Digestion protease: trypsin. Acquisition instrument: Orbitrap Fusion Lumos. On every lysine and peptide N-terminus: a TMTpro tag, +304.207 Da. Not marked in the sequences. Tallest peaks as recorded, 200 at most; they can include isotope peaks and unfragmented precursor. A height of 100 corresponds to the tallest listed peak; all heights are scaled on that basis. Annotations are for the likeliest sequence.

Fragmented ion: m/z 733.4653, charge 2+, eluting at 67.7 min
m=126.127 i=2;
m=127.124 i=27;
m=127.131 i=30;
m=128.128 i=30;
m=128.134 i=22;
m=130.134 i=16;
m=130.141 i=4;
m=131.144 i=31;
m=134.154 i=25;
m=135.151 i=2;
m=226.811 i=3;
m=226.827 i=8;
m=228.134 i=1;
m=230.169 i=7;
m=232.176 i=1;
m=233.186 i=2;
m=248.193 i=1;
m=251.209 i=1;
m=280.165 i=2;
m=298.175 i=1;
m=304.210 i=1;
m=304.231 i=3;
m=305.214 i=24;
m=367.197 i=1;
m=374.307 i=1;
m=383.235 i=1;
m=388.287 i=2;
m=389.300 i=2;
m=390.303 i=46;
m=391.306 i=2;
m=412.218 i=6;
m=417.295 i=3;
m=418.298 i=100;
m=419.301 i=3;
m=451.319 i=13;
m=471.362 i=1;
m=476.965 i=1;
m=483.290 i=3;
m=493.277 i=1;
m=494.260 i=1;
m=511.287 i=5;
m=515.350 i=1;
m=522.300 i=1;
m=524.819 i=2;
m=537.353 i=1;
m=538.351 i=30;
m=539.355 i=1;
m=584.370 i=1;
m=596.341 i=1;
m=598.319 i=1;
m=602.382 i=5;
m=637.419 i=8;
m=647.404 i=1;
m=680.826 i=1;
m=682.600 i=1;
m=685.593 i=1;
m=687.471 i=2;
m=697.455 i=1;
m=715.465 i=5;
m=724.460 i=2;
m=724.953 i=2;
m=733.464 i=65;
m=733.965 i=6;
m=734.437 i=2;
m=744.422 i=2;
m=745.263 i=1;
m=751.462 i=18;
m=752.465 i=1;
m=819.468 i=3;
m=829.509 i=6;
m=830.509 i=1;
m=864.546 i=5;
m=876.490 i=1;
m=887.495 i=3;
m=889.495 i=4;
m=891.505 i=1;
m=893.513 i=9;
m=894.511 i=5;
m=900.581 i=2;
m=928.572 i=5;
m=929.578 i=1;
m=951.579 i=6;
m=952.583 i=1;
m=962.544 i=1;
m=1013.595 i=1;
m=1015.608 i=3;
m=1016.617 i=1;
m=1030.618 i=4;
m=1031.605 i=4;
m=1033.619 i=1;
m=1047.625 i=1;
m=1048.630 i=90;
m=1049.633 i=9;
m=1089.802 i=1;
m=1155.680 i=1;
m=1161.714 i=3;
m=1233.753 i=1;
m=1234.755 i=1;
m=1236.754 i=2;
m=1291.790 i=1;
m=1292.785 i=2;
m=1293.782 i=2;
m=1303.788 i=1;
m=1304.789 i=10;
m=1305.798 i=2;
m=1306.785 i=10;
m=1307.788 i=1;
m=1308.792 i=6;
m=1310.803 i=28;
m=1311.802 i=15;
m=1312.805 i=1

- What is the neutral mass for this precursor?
  1464.916 Da. Working: subtract the proton mass 1.00728 from the m/z, then multiply by 2.

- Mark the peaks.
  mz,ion
451.319,y1 +K
538.351,y2 +S
637.419,y3 +V
751.462,y4 +N
864.546,y5 +I
951.579,y6 +S
1048.630,y7 +P
524.819,y7^2
418.298,b1 +I
515.350,b2 +P
602.382,b3 +S
715.465,b4 +I
829.509,b5 +N
928.572,b6 +V
1015.608,b7 +S
1030.618,y7-H2O
1031.605,y7-NH3
584.370,b3-H2O
697.455,b4-H2O
390.303,a1
687.471,a4
900.581,a6
724.460,prec-H2O^2
733.464,prec^2
228.134,internal IN
280.165,internal PSI-H2O
298.175,internal PSI
412.218,internal PSIN
511.287,internal PSINV
598.319,internal PSINVS
305.214,intact tag
126.127,reporter ion
127.124,reporter ion
127.131,reporter ion
128.128,reporter ion
128.134,reporter ion
130.134,reporter ion
130.141,reporter ion
131.144,reporter ion
134.154,reporter ion
135.151,reporter ion
391.306,a1+i
419.301,b1+i
539.355,y2+i
733.965,prec^2+i
752.465,y4+i
830.509,b5+i
929.578,b6+i
952.583,y6+i
1016.617,b7+i
1049.633,y7+i

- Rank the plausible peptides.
    IPSINVSK (99%)

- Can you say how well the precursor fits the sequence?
  The expected m/z is 733.4653, making the error 0.0 ppm.

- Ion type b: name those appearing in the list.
  b1, b2, b3, b4, b5, b6 and b7.